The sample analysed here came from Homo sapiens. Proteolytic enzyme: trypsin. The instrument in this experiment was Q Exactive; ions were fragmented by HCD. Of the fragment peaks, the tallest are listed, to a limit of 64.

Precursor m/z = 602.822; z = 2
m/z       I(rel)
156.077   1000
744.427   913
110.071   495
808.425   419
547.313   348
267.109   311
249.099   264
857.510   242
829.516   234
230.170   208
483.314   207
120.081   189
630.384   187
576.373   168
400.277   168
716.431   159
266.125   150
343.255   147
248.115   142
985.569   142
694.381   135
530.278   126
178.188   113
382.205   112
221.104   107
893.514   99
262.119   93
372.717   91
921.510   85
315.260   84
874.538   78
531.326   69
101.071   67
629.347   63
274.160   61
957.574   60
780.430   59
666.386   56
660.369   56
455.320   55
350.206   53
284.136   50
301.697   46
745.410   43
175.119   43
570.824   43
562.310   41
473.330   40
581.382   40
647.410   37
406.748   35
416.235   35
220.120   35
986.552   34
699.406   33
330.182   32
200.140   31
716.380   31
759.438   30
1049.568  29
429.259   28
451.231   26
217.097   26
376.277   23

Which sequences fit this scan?
[+229.1629]-LGM[+15.9949]FNIQH
Confidence: secure
Other possibilities: none in contention

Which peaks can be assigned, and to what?
156.08 (y1) | 744.43 (b5-CH4SO) | 110.07 (imm(H)) | 808.43 (b5) | 547.31 (b3) | 267.11 (y2-NH3) | 857.51 (b6-CH4SO) | 230.17 (cleaved tag) | 483.31 (b3-CH4SO) | 120.08 (imm(F)) | 630.38 (b4-CH4SO) | 400.28 (b2) | 266.13 (y2-H2O) | 343.26 (b1) | 985.57 (b7-CH4SO) | 694.38 (b4) | 893.51 (a6) | 262.12 (internal FN) | 921.51 (b6) | 315.26 (a1) | 101.07 (imm(Q)) | 780.43 (a5) | 666.39 (a4) | 284.14 (y2) | 570.82 (precursor-CH4SO++) | 1049.57 (b7)

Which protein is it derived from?
Alpha-1-antitrypsin (SERPINA1, P01009), residues 248 to 255.